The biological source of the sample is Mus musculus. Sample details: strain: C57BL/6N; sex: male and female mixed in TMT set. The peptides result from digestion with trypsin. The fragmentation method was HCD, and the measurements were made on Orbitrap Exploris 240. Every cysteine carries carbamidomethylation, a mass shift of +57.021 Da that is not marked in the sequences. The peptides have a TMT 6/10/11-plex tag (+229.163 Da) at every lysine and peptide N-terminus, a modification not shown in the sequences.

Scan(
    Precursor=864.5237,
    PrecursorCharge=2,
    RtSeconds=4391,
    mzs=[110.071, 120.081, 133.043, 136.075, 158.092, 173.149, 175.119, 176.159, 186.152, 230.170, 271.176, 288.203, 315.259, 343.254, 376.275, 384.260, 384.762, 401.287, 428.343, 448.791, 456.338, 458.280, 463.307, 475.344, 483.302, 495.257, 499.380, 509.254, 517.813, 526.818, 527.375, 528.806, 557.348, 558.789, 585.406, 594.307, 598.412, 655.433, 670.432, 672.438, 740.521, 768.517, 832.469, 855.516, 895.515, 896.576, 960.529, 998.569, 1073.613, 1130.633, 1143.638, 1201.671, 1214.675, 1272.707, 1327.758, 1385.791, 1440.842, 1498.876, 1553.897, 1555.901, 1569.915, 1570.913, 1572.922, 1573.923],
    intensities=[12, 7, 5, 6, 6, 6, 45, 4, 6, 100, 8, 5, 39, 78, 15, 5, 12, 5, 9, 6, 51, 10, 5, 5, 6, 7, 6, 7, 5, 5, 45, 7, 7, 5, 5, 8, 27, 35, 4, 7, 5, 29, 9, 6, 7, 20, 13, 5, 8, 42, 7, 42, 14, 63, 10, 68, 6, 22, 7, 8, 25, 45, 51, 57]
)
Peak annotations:
m/z 175.119: y1 +R
m/z 288.203: y2 +L
m/z 401.287: y3 +L
m/z 585.406: y5 +AL
m/z 672.438: y6 +S
m/z 832.469: y7 +C
m/z 960.529: y8 +Q
m/z 1073.613: y9 +L
m/z 1130.633: y10 +G
m/z 1201.671: y11 +A
m/z 1272.707: y12 +A
m/z 1385.791: y13 +L
m/z 343.254: b1 +L
m/z 456.338: b2 +L
m/z 527.375: b3 +A
m/z 598.412: b4 +A
m/z 655.433: b5 +G
m/z 768.517: b6 +L
m/z 896.576: b7 +Q
m/z 1143.638: b9 +CS
m/z 1214.675: b10 +A
m/z 1327.758: b11 +L
m/z 1440.842: b12 +L
m/z 158.092: y1-NH3
m/z 271.176: y2-NH3
m/z 384.260: y3-NH3
m/z 315.259: a1
m/z 428.343: a2
m/z 499.380: a3
m/z 740.521: a6
m/z 855.516: precursor-H2O++
m/z 133.043: Imm-C(cam)
m/z 230.170: tag ion
Peptide call: LLAAGLQCSALLLR [99%]
PTMs: only the fixed ones | Formula: C74[13C]4H139N20[15N]O20S | Error: -0.1 ppm | Intensity explained: 68% | Bonds covered: 13 of 13 | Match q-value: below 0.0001 | Protein match: Cysteine sulfinic acid decarboxylase (Csad, Q9DBE0) | Precursor neutral mass: 1727.033 Da